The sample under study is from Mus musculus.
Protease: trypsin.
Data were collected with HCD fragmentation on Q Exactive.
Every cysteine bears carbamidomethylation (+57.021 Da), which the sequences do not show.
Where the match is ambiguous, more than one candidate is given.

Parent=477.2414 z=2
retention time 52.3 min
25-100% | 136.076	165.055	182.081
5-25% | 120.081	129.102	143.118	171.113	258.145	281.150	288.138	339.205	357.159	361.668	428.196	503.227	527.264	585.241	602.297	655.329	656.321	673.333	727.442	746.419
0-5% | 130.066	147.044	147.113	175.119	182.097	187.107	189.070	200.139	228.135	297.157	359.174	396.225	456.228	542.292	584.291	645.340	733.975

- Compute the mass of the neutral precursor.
  Neutral mass = 2 × (m/z − 1.00728) = 952.468 Da.

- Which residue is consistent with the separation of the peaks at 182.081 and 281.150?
  gap=99.069; residue=valine (V); residue mass=99.068

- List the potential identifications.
  MGVQSVAVY (near certain, 99%)

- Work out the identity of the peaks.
  y1 182.08 | y2 281.15 | b2 189.07 | b3 288.14 | b5 503.23 | b6 602.30 | b7 673.33 | b6-H2O 584.29 | b7-H2O 655.33 | a7 645.34 | internal VA-CO 143.12 | internal VA 171.11 | internal SV 187.11 | internal VQ-CO 200.14 | internal VQ 228.14 | internal SVA 258.15 | immonium Y 136.08

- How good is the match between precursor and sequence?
  m/z calculated: 477.2417. Resulting error: -0.6 ppm.

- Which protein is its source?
  Methylcrotonoyl-CoA carboxylase subunit alpha, mitochondrial (Mccc1, Q99MR8), residues 67 to 75.

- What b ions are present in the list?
  b2, b3, b5, b6 and b7.